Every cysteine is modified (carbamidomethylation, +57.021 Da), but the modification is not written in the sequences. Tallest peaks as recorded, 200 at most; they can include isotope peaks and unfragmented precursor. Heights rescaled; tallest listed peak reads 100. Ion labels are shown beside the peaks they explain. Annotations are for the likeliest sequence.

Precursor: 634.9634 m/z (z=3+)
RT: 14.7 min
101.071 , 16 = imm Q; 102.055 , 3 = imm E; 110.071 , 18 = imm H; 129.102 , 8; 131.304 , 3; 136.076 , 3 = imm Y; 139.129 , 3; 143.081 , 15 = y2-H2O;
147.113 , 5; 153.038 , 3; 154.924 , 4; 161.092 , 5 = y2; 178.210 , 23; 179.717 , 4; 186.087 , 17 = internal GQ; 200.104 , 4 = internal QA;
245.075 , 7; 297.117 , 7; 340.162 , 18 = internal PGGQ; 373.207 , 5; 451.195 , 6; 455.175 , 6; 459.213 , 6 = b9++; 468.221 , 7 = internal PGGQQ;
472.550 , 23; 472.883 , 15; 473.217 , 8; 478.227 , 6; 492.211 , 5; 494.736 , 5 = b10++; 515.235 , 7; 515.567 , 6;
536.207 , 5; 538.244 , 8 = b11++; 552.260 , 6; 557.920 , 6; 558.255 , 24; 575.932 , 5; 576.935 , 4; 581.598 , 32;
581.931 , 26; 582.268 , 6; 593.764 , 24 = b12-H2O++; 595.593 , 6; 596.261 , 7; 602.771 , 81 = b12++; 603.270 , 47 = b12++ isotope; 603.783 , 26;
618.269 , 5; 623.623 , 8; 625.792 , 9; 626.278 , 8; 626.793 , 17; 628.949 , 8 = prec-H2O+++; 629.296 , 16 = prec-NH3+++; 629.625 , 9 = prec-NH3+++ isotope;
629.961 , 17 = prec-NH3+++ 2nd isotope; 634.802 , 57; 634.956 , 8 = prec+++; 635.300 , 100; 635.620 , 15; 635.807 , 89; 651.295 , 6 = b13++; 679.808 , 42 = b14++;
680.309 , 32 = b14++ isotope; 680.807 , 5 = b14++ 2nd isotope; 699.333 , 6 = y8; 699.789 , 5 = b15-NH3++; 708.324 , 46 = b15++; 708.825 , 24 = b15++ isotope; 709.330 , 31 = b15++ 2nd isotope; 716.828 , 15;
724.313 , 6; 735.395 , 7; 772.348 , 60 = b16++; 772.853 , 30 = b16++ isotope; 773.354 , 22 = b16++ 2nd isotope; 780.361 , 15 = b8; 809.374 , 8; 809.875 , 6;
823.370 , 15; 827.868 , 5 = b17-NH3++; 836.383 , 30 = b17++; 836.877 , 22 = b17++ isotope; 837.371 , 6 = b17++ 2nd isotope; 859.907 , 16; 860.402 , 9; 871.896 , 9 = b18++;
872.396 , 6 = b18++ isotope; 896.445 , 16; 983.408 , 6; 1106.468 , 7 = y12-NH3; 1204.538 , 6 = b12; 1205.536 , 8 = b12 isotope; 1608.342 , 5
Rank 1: RGSYGSTAHASEPGGQQAAA (prob. 99%)
Calculated mass: 1901.8616 Da | Precursor mass error: +3.5 ppm | Explained intensity: 51% | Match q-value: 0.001 | Cleavage: one end was not made by the enzyme | Order not fixed by the main ion series: R1-A8

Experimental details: Conditions of this sample: run type: standard; material: synthetic tryptic peptide pool. For these measurements the instrument was Orbitrap Fusion ETD and fragmentation was done by HCD. Origin: chemical peptide synthesis.